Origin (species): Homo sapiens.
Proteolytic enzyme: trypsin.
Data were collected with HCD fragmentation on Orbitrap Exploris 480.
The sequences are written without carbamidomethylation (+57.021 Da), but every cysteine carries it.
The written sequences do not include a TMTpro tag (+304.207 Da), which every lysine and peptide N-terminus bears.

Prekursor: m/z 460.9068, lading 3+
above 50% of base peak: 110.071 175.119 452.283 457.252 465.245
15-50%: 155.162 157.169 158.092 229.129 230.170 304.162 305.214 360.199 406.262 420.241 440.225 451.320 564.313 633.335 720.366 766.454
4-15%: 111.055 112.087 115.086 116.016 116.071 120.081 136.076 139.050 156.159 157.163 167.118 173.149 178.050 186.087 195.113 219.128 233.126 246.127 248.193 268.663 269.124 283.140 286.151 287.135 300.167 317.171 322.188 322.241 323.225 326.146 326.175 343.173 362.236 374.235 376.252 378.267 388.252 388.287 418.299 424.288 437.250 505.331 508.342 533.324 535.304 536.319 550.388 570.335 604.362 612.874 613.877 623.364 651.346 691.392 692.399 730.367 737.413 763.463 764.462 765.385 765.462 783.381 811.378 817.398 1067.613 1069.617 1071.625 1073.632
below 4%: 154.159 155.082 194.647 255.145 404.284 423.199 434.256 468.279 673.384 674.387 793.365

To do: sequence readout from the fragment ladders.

Precursor neutral mass is 1379.699 Da (m/z 460.9068, charge state 3+).

Starting from water plus a proton (19.018), the y series reads from the C-terminus:
y1 175.119: +156.101 = R
y3 360.199: +185.080 = possibly A + N, or G + Q
y4 457.252: +97.053 = P
y5 570.335: +113.083 = L/I
y6 730.367: +160.032 = C(+57.02)
y7 817.398: +87.031 = S
What is left from the last y ion to MH+: 563.31 = possibly C(+57.02) + V, or M + Q, after taking off the terminal +304.21

b series, reading in from the N-terminus, initial value a proton (1.007):
b1 465.245: +464.238 = C(+57.02) with the terminal +304.21
b2 564.313: +99.068 = V
b3 651.346: +87.033 = S
b4 811.378: +160.032 = C(+57.02)

Sequence with mass gaps: CVSCLP(185.080 Da)R. I and L are not distinguished.

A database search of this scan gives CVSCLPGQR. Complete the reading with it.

185.080 Da is GQ, whose residues add up to 185.080.
Total: 1379.697 Da calculated, 1379.699 Da from the precursor.

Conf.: 0.99
Peak identities:
y1	175.119
y4	457.252
b1	465.245
whole tag	305.214
b2	564.313
y4-17	440.225
b3-18	633.335
y1-17	158.092
y4^2	229.129
y3	360.199
b3	651.346
a4	783.381
y2-17	286.151
R-17 immonium	112.087
y6	730.367
y5	570.335
a2	536.319
a1	437.250
PGQ internal	283.140
b4	811.378
y7	817.398
y3-17	343.173
b4-18	793.365